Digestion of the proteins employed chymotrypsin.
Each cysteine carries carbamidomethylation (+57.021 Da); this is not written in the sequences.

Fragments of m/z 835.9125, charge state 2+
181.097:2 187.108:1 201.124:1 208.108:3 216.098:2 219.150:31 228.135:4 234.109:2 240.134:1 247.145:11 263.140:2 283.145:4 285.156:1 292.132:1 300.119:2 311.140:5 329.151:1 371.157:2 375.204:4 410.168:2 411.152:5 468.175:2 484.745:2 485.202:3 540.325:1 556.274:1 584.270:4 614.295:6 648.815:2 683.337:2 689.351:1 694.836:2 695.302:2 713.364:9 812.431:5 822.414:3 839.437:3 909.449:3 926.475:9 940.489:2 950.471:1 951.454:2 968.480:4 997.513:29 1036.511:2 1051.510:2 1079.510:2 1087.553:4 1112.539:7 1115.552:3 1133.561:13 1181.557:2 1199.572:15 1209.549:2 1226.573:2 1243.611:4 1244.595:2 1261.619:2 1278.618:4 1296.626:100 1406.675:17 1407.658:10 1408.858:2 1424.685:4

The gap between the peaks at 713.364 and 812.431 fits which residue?
Observed difference: 99.067. Matching residue: valine (V). Residue mass: 99.068.

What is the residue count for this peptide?
Number of residues: 14.

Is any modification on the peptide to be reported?
Modifications to report: none.

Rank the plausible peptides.
FVQPSDANVVREFY
Assignment confidence: 99%

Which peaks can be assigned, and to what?
329.151 = y2+, 614.295 = y4+, 713.364 = y5+, 812.431 = y6+, 926.475 = y7+, 997.513 = y8+, 1112.539 = y9+, 1199.572 = y10+, 1296.626 = y11+, 648.815 = y11++, 1424.685 = y12+, 247.145 = b2+, 375.204 = b3+, 311.140 = y2-H2O+, 909.449 = y7-NH3+, 1181.557 = y10-H2O+, 1278.618 = y11-H2O+, 1406.675 = y12-H2O+, 1407.658 = y12-NH3+, 219.150 = a2+, 228.135 = internal VQ, 285.156 = internal ANV, 300.119 = internal PSD, 371.157 = internal PSDA, 485.202 = internal PSDAN, 584.270 = internal PSDANV

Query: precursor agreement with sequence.
The calculated m/z comes out at 835.9123, for an error of +0.3 ppm.

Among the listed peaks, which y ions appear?
y2, y4, y5, y6, y7, y8, y9, y10, y11 and y12.

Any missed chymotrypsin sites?
The chain stayed uncut after F1 and F13, which makes 2.